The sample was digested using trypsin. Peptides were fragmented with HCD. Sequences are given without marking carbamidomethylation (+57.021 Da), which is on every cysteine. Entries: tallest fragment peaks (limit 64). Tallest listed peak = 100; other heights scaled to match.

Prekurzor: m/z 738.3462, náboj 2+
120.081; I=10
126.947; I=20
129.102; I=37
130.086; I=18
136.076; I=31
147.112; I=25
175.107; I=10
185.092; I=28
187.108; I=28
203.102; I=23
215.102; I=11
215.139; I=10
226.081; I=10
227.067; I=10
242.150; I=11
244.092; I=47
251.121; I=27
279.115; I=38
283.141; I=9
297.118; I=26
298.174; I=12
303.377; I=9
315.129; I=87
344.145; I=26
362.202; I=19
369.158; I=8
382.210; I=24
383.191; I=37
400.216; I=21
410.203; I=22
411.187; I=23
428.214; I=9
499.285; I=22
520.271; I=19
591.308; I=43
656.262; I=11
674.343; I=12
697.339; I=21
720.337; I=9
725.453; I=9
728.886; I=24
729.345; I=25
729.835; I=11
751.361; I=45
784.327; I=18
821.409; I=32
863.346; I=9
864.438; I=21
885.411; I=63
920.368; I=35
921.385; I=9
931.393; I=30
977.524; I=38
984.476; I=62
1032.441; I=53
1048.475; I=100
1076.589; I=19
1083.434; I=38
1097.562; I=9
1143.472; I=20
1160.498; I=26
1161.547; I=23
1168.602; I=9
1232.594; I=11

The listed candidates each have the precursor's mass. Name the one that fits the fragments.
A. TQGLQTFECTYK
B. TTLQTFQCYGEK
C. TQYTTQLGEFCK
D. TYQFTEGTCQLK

TTLQTFQCYGEK, option B.

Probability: 99%
Explained peaks: 147.112 [y1] | 656.262 [y5] | 784.327 [y6] | 931.393 [y7] | 1032.441 [y8] | 1160.498 [y9] | 203.102 [b2] | 129.102 [y1-H2O] | 130.086 [y1-NH3] | 1143.472 [y9-NH3] | 185.092 [b2-H2O] | 298.174 [b3-H2O] | 674.343 [b6-H2O] | 175.107 [a2] | 729.835 [parent-NH3 2+] | 120.081 [Imm-F] | 136.076 [Imm-Y]